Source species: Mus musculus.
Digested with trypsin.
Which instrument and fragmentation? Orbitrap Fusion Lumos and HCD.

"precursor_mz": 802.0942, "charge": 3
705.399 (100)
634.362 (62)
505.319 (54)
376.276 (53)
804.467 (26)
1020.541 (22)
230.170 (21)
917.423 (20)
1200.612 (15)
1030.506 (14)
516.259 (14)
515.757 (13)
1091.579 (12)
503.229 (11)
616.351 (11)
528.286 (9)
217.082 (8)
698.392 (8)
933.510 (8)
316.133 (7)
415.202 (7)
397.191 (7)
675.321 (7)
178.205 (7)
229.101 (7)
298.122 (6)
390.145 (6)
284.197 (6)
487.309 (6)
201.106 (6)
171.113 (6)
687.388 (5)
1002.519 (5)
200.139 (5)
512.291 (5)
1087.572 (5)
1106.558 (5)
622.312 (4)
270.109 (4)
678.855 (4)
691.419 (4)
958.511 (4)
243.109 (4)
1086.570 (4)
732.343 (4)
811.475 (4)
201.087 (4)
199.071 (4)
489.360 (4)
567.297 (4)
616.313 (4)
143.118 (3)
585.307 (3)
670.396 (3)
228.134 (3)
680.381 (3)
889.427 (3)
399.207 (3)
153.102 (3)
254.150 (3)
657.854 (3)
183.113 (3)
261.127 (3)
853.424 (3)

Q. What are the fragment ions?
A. 376.276 (y1); 505.319 (y2); 634.362 (y3); 705.399 (y4); 804.467 (y5); 933.510 (y6); 1020.541 (y7); 1091.579 (y8); 171.113 (b2); 284.197 (b3); 512.291 (b5); 698.392 (b7); 811.475 (b8); 958.511 (b9); 1086.570 (b11); 1200.612 (b12); 487.309 (y2-H2O); 616.351 (y3-H2O); 687.388 (y4-H2O); 153.102 (b2-H2O); 680.381 (b7-H2O); 143.118 (a2); 670.396 (a7); 199.071 (int SE-H2O); 200.139 (int NI-CO); 201.087 (int AE); 201.106 (int PM-CO); 217.082 (int SE); 228.134 (int NI); 229.101 (int PM); 243.109 (int GAN); 261.127 (int LM[+15.9949]); 298.122 (int PMS-H2O); 316.133 (int PMS); 390.145 (int M[+15.9949]GAN); 399.207 (int GIPM); 415.202 (int PMSV); 528.286 (int PMSVL); 675.321 (int PMSVLM[+15.9949]); 230.170 (cleaved tag); 1087.572 (b11 iso1)

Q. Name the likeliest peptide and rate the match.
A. {"LGIPMSVLM[+15.9949]GANIASEVAEEK[+229.1629]": "almost certain"}

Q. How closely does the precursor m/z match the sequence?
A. Against the calculated m/z of 802.0937, the error is +0.6 ppm.

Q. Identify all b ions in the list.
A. b2, b3, b5, b7, b8, b9, b11 and b12.

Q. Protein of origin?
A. Glycerol-3-phosphate dehydrogenase [NAD(+)], cytoplasmic (Gpd1, P13707), residues 140 to 160.